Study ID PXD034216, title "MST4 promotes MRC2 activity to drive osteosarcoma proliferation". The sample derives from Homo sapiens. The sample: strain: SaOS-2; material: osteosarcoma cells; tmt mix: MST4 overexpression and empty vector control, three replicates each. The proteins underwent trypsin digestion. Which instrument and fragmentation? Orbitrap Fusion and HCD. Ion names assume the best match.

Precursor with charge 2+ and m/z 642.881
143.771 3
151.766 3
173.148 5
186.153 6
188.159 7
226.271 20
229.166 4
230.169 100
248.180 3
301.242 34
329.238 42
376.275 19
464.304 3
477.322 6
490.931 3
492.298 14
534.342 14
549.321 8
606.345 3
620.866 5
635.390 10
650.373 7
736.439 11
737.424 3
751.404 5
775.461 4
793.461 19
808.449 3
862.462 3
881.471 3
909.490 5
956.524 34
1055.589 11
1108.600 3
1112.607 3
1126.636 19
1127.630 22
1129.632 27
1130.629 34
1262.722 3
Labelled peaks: {"cleaved tag": 230.169, "a1": 301.242, "b1": 329.238, "y1": 376.275, "a2": 464.304, "y2": 477.322, "b2": 492.298, "y3": 534.342, "b3": 549.321, "y4": 635.390, "b4": 650.373, "y5": 736.439, "y6": 793.461, "b7": 909.490, "y7": 956.524}
Peptide matches: {"[+229.1629]-VYGTTGTK[+229.1629]": "99%"}
Modifications: a TMT 6/10/11-plex tag on the N-terminus and a TMT 6/10/11-plex tag on K8 | Chemical formula: C52[13C]8H99N11[15N]2O17 | Calculated mass: 1283.7491 Da | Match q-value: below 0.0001 | Protein match: Pre-mRNA 3'-end-processing factor FIP1 (FIP1L1, Q6UN15) | Residues: 128-135 | Species: Homo sapiens | Observed mass: 1283.747 Da | Order not fixed by the main ion series: none